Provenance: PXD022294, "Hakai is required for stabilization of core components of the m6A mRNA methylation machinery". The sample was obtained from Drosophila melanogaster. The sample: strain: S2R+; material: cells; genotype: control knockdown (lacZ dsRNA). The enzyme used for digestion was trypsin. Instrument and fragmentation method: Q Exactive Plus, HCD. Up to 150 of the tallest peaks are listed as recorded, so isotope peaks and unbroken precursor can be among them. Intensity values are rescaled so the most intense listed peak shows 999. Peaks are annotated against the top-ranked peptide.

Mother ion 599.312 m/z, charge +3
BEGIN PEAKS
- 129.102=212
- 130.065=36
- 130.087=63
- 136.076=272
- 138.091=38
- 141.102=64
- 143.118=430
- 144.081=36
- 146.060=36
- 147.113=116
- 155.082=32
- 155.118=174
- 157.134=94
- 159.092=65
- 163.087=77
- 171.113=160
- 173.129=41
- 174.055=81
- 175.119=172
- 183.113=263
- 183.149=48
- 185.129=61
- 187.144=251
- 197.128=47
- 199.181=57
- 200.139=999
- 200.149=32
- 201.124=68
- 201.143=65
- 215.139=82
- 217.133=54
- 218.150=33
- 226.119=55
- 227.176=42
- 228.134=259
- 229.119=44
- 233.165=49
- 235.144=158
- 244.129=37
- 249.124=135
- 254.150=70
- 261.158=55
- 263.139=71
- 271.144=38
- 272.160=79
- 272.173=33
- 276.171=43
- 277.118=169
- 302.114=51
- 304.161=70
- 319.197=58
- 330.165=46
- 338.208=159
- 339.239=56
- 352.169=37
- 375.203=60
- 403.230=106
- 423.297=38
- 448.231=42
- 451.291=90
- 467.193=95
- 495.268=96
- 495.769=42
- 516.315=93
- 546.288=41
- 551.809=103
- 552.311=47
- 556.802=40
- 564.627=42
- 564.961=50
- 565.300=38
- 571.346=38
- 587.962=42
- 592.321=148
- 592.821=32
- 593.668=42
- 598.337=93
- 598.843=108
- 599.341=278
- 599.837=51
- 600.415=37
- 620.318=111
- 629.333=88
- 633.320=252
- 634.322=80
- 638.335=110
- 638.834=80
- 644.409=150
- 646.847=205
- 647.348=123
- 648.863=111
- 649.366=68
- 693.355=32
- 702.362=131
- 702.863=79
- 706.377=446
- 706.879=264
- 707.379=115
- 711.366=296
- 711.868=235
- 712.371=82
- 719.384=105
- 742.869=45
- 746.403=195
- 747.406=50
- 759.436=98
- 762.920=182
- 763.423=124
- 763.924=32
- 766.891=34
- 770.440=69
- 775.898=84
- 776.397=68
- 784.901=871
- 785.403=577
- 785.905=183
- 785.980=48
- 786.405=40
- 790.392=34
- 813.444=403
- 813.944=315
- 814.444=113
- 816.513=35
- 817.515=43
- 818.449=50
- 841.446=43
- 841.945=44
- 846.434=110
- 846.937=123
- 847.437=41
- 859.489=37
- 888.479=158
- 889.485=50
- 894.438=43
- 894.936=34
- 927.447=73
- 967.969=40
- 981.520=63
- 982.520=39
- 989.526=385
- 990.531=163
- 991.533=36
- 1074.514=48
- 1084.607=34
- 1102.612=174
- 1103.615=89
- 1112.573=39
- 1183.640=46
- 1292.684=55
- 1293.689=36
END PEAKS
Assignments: 175.119 y(1) | 304.161 y(2) | 403.230 y(3) | 516.315 y(4) | 644.409 y(5) | 759.436 y(6) | 888.479 y(7) | 989.526 y(8) | 495.268 y(8)^2+ | 1102.612 y(9) | 551.809 y(9)^2+ | 1292.684 y(10) | 646.847 y(10)^2+ | 711.366 y(11)^2+ | 784.901 y(12)^2+ | 841.446 y(13)^2+ | 228.134 b(2) | 375.203 b(3) | 1084.607 y(9)-H2O | 638.335 y(10)-NH3^2+ | 702.362 y(11)-H2O^2+ | 775.898 y(12)-H2O^2+ | 200.139 a(2) | 467.193 FEW[+3.9949] internal | 159.092 imm. W | 201.143 a(2) 13C | 495.769 y(8)^2+ 13C | 552.311 y(9)^2+ 13C | 638.834 y(10)-NH3^2+ 13C | 647.348 y(10)^2+ 13C | 702.863 y(11)-H2O^2+ 13C | 711.868 y(11)^2+ 13C | 712.371 y(11)^2+ 13C2 | 776.397 y(12)-H2O^2+ 13C | 785.403 y(12)^2+ 13C | 785.905 y(12)^2+ 13C2 | 786.405 y(12)^2+ 13C3 | 841.945 y(13)^2+ 13C | 889.485 y(7) 13C | 990.531 y(8) 13C | 991.533 y(8) 13C2 | 1103.615 y(9) 13C | 1293.689 y(10) 13C
Top candidate: NLFEW[+3.9949]LTEDKIVER
Confidence in the match: high, 90%
Competing matches: none in contention
Modifications: oxidation to kynurenine on W5 | Monoisotopic mass: 1794.9152 Da | Matched intensity: 41% | Taxon: Drosophila melanogaster | Precursor neutral mass: 1794.914 Da